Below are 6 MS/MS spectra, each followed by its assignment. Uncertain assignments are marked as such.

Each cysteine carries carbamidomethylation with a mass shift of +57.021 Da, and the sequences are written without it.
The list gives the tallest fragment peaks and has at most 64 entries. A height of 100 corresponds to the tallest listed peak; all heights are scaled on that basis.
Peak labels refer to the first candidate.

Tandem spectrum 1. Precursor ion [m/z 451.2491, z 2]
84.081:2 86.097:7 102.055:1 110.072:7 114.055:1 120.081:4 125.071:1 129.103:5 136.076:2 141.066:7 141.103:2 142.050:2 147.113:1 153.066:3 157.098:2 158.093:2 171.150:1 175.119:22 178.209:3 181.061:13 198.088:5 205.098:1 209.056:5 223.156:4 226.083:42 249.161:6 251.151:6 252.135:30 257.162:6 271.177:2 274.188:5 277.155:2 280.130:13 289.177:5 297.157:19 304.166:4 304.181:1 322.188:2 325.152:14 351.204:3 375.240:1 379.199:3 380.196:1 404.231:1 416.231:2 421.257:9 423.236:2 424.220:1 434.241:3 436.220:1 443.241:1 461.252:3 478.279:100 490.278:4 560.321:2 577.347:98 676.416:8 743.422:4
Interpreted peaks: none
Sequence: no confident match

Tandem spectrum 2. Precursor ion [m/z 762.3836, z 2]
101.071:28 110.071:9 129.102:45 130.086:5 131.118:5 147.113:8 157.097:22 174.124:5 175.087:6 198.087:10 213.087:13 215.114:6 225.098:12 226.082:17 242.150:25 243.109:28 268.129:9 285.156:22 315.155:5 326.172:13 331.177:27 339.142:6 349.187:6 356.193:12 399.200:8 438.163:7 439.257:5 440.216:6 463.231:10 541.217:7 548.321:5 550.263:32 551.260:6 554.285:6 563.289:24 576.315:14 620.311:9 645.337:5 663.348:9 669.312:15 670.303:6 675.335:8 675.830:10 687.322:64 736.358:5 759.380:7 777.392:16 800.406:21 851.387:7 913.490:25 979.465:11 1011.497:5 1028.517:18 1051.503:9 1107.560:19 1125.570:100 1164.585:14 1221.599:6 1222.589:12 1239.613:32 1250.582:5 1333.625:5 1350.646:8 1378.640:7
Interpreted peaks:
101.071 imm Q
110.071 imm H
129.102 y1-H2O
130.086 y1-NH3
147.113 y1
213.087 internal PD
215.114 internal QN-CO
225.098 internal HS
243.109 internal QN
326.172 internal PDL
331.177 y2-H2O
339.142 internal HSN
349.187 y2
439.257 internal PDLI
440.216 internal NPDL
463.231 y3
541.217 internal HSNW(+15.99)
550.263 y4
551.260 y4 iso1
554.285 y9-H2O 2+
563.289 y9 2+
576.315 internal PDLIH
620.311 y10 2+
663.348 internal PDLIHS
669.312 y5-H2O
675.335 y11-H2O 2+
675.830 y11-NH3 2+
687.322 y5
800.406 y6
913.490 y7
1011.497 y8-NH3
1028.517 y8
1107.560 y9-H2O
1125.570 y9
1221.599 y10-H2O
1222.589 y10-NH3
1239.613 y10
1350.646 y11-NH3
Sequence: (+42.01)-IQNPDLIHSNW(+15.99)K as its M+1 isotope
ID confidence: 60%
Also possible: (+42.01)-IQ(+0.98)NPDLIHSNW(+15.99)K - 30%

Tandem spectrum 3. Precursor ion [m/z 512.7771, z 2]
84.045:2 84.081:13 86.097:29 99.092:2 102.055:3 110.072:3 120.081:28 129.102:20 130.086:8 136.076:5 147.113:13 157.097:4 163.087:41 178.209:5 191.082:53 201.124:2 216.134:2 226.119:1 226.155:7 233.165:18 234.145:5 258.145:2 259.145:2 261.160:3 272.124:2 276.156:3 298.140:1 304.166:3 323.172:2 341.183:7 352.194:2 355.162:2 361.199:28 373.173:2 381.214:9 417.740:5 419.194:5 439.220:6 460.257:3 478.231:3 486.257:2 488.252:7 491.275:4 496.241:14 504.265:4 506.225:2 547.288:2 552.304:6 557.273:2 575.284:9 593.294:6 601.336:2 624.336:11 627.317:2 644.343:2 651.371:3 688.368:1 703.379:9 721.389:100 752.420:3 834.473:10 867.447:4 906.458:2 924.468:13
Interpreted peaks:
84.081 imm K-NH3
86.097 imm L/I
120.081 imm F
129.102 y1-H2O
130.086 y1-NH3
147.113 y1
216.134 y2-H2O
226.155 internal PK
234.145 y2
341.183 internal PKD
352.194 y6-H2O 2+
361.199 y6 2+
381.214 y3
417.740 y7 2+
478.231 y4-H2O
488.252 internal PKDF
496.241 y4
575.284 internal PKDFS
624.336 y5
703.379 y6-H2O
721.389 y6
834.473 y7
Sequence: (+42.01)-FLPKDFSK as its M+1 isotope
ID confidence: 90%

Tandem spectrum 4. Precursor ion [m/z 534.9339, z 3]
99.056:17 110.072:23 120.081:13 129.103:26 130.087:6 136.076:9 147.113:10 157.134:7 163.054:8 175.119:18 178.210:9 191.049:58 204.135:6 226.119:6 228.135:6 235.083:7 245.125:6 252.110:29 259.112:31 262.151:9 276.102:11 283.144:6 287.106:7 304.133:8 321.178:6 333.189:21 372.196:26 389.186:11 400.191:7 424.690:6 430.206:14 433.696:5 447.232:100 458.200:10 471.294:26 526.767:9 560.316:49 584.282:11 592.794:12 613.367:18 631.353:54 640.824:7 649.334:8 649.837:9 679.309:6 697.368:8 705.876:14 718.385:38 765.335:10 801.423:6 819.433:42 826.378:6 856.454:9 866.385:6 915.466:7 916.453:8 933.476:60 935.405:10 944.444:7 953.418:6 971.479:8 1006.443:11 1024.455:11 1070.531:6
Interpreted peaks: none
Sequence: not identified

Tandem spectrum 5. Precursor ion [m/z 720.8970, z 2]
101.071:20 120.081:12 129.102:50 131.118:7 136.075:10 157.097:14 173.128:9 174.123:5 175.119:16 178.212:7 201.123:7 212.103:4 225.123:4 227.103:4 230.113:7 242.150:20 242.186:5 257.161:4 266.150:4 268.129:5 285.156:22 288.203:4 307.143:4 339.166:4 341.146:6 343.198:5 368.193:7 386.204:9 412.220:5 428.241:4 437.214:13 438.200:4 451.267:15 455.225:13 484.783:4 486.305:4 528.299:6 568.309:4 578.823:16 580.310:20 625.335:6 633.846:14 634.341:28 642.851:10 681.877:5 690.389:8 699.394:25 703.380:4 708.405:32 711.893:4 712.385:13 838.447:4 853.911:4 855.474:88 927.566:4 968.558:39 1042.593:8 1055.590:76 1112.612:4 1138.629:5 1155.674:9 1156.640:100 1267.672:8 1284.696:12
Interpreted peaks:
101.071 imm Q
120.081 imm F
136.075 imm Y
173.128 internal SI-CO
175.119 y1
201.123 internal SI
212.103 internal QT-H2O
230.113 internal QT
266.150 b2-H2O
288.203 y2
428.241 y6 2+
451.267 y3
484.783 y7 2+
528.299 y8 2+
578.823 y9 2+
580.310 y4
633.846 y10-H2O 2+
634.341 y10-NH3 2+
642.851 y10 2+
690.389 y5-H2O
708.405 y5
711.893 prec-NH3 2+
712.385 prec-NH3 2+ iso1
838.447 y6-NH3
855.474 y6
968.558 y7
1055.590 y8
1138.629 y9-H2O
1156.640 y9
1267.672 y10-NH3
1284.696 y10
Sequence: (+42.01)-LQTSIFKEYIR as its M+1 isotope
ID confidence: 65%
Also possible: (+42.01)-LQ(+0.98)TSIFKEYIR - 25%

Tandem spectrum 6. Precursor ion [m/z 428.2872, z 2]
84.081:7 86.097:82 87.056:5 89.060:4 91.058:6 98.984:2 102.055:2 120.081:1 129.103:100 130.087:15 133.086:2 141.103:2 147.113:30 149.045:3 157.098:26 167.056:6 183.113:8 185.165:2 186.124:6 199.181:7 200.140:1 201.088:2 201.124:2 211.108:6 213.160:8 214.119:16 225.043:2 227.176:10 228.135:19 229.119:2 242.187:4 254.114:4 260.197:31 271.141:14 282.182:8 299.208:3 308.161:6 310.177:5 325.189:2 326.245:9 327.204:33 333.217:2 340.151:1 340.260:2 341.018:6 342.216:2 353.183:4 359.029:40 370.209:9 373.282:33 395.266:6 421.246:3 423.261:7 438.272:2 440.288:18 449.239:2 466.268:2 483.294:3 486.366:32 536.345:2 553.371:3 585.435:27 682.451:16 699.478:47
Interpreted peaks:
84.081 imm K-NH3
86.097 imm L/I
87.056 imm N
129.103 y1-H2O
130.087 y1-NH3
147.113 y1
185.165 internal VL-CO
186.124 internal NV-CO
199.181 internal LL-CO
213.160 internal VL
214.119 internal NV
227.176 internal LL
242.187 y2-H2O
260.197 y2
326.245 internal VLL
327.204 internal NVL
340.260 internal LLL
373.282 y3
440.288 internal NVLL
486.366 y4
585.435 y5
682.451 y6-NH3
699.478 y6
Sequence: (+42.01)-LNVLLLK as its M+1 isotope
ID confidence: 80%
Also possible: (+42.01)-LN(+0.98)VLLLK - 10%

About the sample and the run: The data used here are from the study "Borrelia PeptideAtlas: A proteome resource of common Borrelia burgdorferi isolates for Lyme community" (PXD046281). The sample analysed here came from Borreliella burgdorferi. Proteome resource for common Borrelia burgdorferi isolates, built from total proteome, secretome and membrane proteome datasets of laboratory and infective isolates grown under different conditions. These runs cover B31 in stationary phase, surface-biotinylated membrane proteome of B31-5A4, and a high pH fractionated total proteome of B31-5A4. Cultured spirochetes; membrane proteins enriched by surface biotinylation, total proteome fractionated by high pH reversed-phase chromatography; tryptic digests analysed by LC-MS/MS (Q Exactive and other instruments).